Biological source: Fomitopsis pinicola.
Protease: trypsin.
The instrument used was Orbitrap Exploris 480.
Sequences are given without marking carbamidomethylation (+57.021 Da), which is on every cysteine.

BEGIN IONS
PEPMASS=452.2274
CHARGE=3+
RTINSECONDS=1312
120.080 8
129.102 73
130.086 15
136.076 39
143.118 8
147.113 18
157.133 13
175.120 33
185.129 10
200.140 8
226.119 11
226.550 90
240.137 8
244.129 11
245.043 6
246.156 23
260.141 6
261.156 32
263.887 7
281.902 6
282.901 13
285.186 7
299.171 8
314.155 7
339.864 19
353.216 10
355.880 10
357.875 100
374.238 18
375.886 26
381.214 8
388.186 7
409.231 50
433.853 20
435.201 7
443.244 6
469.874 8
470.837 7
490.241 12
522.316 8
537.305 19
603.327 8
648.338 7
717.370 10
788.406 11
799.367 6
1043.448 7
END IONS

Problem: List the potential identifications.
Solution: MKETAEQYLNK (high, 99%)

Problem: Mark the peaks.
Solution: {"129.102": "y1-H2O", "130.086": "y1-NH3", "136.076": "immonium Y", "147.113": "y1", "244.129": "y2-NH3", "260.141": "b2", "261.156": "y2", "374.238": "y3", "490.241": "b4", "537.305": "y4", "648.338": "y5-NH3"}

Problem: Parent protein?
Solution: Iron-sulfur cluster biogenesis chaperone, mitochondrial (DAEQUDRAFT_661111, A0A165TVJ5, Daedalea quercina), residues 160 to 170; number of other genes with the same peptide: 1.

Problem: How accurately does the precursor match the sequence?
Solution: Error +0.4 ppm vs. calculated m/z 452.2272.